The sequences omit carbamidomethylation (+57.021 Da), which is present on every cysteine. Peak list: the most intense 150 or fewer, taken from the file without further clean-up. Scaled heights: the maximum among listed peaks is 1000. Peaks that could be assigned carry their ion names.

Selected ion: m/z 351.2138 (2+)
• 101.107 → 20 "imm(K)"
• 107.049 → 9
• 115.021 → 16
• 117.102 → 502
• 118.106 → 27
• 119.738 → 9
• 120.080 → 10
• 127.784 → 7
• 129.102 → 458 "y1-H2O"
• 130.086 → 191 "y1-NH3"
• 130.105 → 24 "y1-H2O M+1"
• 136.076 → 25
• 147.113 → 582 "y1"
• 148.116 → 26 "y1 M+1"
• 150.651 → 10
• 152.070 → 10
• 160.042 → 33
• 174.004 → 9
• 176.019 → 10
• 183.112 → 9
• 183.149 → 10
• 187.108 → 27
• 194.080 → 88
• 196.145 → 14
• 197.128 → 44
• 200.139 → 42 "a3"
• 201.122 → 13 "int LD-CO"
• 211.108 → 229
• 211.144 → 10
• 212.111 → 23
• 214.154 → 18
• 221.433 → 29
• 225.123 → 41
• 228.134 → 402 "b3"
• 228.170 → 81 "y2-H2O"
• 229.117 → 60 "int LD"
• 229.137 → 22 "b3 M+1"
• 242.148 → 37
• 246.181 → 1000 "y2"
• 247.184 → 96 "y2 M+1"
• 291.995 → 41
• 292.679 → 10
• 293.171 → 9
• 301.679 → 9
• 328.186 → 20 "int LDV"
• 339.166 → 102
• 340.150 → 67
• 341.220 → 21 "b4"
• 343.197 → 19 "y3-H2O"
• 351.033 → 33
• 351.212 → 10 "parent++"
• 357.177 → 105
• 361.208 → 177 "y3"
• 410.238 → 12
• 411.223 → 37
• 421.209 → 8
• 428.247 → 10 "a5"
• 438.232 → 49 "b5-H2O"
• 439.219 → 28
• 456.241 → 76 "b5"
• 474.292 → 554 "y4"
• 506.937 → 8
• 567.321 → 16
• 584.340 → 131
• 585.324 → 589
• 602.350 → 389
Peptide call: GGILDVK
Probability correct: 0.90
Error: +1.6 ppm | Share of listed intensity explained: 58% | Bonds covered: 4 of 6 | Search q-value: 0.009 | Species: Homo sapiens | Observed mass: 700.413 Da

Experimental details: For digestion, trypsin was used. Recorded on Orbitrap Fusion. Processing: isotope clusters collapsed and converted to charge 1; other peaks left as measured.